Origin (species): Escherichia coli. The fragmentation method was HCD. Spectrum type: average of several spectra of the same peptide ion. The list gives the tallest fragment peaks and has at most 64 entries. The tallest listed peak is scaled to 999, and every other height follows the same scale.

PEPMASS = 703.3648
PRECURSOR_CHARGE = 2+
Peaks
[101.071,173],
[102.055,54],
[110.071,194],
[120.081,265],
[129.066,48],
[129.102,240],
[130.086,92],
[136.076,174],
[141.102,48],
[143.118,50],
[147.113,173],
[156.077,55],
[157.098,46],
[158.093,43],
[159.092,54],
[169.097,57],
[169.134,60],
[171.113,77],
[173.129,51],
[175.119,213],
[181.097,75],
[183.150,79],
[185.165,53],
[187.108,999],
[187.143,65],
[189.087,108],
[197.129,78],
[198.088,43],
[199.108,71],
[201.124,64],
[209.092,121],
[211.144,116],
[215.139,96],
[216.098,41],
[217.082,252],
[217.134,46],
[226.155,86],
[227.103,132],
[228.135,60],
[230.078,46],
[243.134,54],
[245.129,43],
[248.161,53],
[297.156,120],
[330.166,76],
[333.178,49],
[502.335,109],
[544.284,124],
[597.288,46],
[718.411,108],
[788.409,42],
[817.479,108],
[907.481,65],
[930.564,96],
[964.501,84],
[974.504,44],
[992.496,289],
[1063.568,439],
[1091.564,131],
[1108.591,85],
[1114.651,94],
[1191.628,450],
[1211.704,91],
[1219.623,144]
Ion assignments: y2 (187.108) | b2 (129.066) | b3 (216.098) | b6 (544.284) | b8 (788.409) | b10 (992.496) | b11 (1091.564) | b12 (1219.623) | y2-H2O (169.097) | y3-H2O (297.156) | b3-H2O (198.088) | a2 (101.071) | a10 (964.501) | a11 (1063.568) | a12 (1191.628) | imm F (120.081)
Match: AGSATRPFFGVQPA
Confidence: 0.99
Modified residues: none; Molecular formula: C64H96N18O18; Calculated monoisotopic mass: 1404.7150 Da; Explained intensity: 45%; Protein: Acetyl-coenzyme A synthetase (acs, P27550); Protein positions: 434-447